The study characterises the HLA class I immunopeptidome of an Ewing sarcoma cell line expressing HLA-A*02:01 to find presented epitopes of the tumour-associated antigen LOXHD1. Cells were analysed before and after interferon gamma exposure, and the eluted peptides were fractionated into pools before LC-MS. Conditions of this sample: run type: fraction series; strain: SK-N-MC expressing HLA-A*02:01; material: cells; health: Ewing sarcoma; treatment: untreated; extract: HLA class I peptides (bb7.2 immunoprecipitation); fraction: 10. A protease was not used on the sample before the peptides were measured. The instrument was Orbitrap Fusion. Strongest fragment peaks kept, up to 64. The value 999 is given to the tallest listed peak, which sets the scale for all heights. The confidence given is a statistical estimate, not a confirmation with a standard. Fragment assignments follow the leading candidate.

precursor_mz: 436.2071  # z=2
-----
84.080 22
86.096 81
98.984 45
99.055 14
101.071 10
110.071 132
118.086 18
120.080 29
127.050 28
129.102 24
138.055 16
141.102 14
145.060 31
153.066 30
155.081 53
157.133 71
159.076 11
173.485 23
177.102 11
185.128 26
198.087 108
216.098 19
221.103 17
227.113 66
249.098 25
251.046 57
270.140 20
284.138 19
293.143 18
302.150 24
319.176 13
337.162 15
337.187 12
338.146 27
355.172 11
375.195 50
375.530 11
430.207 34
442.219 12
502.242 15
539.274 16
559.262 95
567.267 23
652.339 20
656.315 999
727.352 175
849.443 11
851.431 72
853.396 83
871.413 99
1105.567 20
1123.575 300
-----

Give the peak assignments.
227.113 y2 +HA, 355.172 y3 +Q, 502.242 y4 +F, 559.262 y5 +G, 656.315 y6 +P, 727.352 y7 +A, 145.060 b2 +GS, 216.098 b3 +A, 337.162 y3-H2O, 338.146 y3-NH3, 127.050 b2-H2O, 198.087 b3-H2O, 155.081 int. PG, 159.076 int. SA, 302.150 int. PGF, 430.207 int. PGFQ, 567.267 int. PGFQH, 101.071 imm Q, 110.071 imm H, 120.080 imm F

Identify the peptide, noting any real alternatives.
GSAPGFQHA, 99%